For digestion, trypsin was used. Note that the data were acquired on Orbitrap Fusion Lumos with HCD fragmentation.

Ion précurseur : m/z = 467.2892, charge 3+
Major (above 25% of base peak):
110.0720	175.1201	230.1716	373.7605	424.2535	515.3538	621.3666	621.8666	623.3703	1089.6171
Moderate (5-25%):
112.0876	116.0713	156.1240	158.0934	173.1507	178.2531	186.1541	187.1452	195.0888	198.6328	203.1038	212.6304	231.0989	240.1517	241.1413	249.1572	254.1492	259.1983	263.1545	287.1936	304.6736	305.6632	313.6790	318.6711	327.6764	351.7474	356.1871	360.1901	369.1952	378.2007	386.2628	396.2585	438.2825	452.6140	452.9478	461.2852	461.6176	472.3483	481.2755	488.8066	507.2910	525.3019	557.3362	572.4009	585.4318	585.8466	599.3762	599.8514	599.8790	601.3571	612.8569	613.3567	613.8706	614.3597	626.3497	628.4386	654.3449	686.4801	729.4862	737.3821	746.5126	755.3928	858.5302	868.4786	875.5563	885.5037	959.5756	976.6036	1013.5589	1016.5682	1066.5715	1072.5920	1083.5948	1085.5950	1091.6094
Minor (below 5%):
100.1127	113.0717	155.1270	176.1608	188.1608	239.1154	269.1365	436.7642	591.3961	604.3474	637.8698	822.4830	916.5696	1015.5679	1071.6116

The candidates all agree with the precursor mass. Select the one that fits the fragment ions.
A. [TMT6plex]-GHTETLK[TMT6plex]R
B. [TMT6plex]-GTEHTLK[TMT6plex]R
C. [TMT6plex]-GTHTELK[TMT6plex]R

Candidate A. Compare the matched b and y ions: 18 for A, 11 for B and 13 for C.

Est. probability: 99%
Ions assigned:
m/z 110.07: imm. H
m/z 112.09: imm. R-NH3
m/z 158.09: y1-NH3
m/z 175.12: y1
m/z 203.10: int(TE-CO)
m/z 212.63: b2^2+
m/z 230.17: cleaved tag
m/z 231.10: int(TE)
m/z 239.12: int(HT)
m/z 254.15: b3-H2O^2+
m/z 259.20: a1
m/z 263.15: b3^2+
m/z 287.19: b1
m/z 318.67: b4-H2O^2+
m/z 327.68: b4^2+
m/z 369.20: b5-H2O^2+
m/z 373.76: y4^2+
m/z 378.20: b5^2+
m/z 396.26: a2
m/z 424.25: b2
m/z 438.28: y5^2+
m/z 461.29: p-H2O^3+
m/z 461.62: p-NH3^3+
m/z 488.81: y6^2+
m/z 507.29: b3-H2O
m/z 515.35: y2-NH3
m/z 525.30: b3
m/z 557.34: y7^2+
m/z 572.40: int(TLK[TMT6plex])
m/z 626.35: a4
m/z 628.44: y3-NH3
m/z 654.34: b4
m/z 729.49: y4-NH3
m/z 737.38: b5-H2O
m/z 746.51: y4
m/z 755.39: b5
m/z 858.53: y5-NH3
m/z 868.48: b6
m/z 875.56: y5
m/z 959.58: y6-NH3
m/z 976.60: y6